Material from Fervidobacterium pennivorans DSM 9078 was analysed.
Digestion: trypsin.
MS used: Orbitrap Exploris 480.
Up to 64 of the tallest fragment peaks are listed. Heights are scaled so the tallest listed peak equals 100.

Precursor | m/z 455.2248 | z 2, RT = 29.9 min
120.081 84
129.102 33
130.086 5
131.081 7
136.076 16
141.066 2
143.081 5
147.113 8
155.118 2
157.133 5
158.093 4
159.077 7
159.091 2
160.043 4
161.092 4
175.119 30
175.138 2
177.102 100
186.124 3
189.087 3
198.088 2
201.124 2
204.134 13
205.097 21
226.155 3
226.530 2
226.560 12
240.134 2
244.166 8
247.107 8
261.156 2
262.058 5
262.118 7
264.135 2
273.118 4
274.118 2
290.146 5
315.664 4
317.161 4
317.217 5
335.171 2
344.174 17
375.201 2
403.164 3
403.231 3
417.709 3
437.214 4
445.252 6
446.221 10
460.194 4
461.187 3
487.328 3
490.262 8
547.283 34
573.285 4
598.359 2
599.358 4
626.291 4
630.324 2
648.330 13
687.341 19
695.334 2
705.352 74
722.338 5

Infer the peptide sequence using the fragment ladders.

A neutral mass of 908.435 Da follows from the precursor at m/z 455.2248 with charge 2+.

Stepping through the y ions from the C-terminus, beginning from water plus a proton (19.018):
y1 175.119: +156.101 = R
y2 290.146: +115.027 = D
y3 403.231: +113.085 = L/I
y4 490.262: +87.031 = S
y5 547.283: +57.021 = G
y6 648.330: +101.047 = T
y7 705.352: +57.022 = G
Subtract the last y ion from the whole peptide (MH+): 204.09 = a gap that fits F + G (order open)

b series, reading in from the N-terminus, initial value a proton (1.007):
b2 205.097: +204.090 = a gap that fits F + G (order open)
b3 262.118: +57.021 = G

Reading, N- to C-terminus: {204.090}GTGSLDR (unresolved stretches are given as masses). L is written for L/I.

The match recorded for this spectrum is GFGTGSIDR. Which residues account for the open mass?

Gap 204.090 -> GF (204.090)
Whole peptide: calculated 908.435 Da, measured 908.435.

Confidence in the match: almost certain, 99%
Peak labels:
y(1): 175.119
y(2): 290.146
y(3): 403.231
y(4): 490.262
y(5): 547.283
y(6): 648.330
y(7): 705.352
b(2): 205.097
b(3): 262.118
y(1)-NH3: 158.093
y(2)-NH3: 273.118
y(6)-H2O: 630.324
y(6)-H2O++: 315.664
y(7)-H2O: 687.341
y(7)-H2O++: 344.174
y(8)-H2O++: 417.709
a(2): 177.102
parent-H2O++: 446.221
internal GT-CO: 131.081
internal GT-H2O: 141.066
internal GT: 159.077
internal SI: 201.124
immonium F: 120.081